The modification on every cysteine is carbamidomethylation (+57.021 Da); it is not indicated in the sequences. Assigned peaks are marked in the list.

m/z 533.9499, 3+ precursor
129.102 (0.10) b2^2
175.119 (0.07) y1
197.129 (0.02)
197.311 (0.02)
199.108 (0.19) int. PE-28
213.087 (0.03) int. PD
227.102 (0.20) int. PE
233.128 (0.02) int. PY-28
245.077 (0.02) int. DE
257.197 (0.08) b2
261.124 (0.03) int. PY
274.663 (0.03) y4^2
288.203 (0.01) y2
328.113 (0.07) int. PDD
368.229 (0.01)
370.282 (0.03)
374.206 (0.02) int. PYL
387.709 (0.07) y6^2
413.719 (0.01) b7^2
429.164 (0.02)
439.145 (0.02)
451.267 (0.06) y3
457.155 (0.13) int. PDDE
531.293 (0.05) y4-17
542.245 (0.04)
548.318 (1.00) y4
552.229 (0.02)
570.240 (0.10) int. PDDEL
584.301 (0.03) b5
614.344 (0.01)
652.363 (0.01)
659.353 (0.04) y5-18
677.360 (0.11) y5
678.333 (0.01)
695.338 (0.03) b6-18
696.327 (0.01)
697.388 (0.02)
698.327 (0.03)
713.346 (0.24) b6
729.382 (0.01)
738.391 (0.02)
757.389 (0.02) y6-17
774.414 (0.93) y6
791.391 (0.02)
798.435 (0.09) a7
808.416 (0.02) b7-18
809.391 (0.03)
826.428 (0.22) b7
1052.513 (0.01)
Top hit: KKPDDELPEPYLR, 0.99
Chemical formula: C72H114N18O23 | Calculated monoisotopic mass: 1598.8304 Da | Precursor mass error: -1.6 ppm | Share of listed intensity explained: 92% | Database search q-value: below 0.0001 | Neutral mass: 1598.828 Da | Residues the ladder does not order: P3-D5

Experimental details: Material from Sordaria macrospora was analysed. Conditions of this sample: strain: R19027 (wild type); genotype: wild type; genome: PRJNA391581; material: mycelium; time: 7 days; medium: BMM liquid medium; method: trypsin digestion, pH 8. Proteolytic enzyme: trypsin.